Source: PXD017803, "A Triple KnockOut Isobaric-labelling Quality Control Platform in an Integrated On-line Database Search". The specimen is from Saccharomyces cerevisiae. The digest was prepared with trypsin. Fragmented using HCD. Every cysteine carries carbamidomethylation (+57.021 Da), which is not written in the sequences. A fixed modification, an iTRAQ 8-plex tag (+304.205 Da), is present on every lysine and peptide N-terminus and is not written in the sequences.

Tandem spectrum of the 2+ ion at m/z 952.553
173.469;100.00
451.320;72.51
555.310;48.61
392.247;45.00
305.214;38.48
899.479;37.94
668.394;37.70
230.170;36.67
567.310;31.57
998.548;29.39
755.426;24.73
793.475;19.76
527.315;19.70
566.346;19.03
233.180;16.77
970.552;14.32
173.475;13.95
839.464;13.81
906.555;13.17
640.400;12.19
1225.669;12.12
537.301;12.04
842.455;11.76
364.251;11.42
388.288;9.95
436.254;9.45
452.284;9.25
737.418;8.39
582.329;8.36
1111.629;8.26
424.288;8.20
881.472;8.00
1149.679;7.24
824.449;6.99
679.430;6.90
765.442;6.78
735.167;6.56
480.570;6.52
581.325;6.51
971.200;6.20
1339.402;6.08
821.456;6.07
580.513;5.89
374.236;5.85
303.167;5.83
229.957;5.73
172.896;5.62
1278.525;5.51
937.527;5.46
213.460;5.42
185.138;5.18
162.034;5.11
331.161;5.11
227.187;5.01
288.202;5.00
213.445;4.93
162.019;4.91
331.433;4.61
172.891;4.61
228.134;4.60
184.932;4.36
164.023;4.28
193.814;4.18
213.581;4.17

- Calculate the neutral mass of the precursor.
  Taking the proton mass 1.00728 off the m/z and then multiplying by 2 gives 1903.091 Da.

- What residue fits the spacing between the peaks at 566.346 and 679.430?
  The peaks are 113.084 apart, matching leucine or isoleucine (L/I) with residue mass 113.084.

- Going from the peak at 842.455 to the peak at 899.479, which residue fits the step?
  Difference 57.024, in line with glycine (G) (residue mass 57.021).

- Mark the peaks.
  451.32 [y1], 566.35 [y2], 679.43 [y3], 793.48 [y4], 906.56 [y5], 1149.68 [y8], 392.25 [b1], 555.31 [b2], 668.39 [b3], 755.43 [b4], 842.46 [b5], 899.48 [b6], 998.55 [b7], 1111.63 [b8], 1225.67 [b9], 537.30 [b2-H2O], 737.42 [b4-H2O], 824.45 [b5-H2O], 881.47 [b6-H2O], 364.25 [a1], 527.32 [a2], 640.40 [a3], 970.55 [a7], 228.13 [internal-IN], 331.16 [internal-SSGV], 305.21 [whole tag]

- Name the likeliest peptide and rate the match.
  1) SYISSGVINLDK: near certain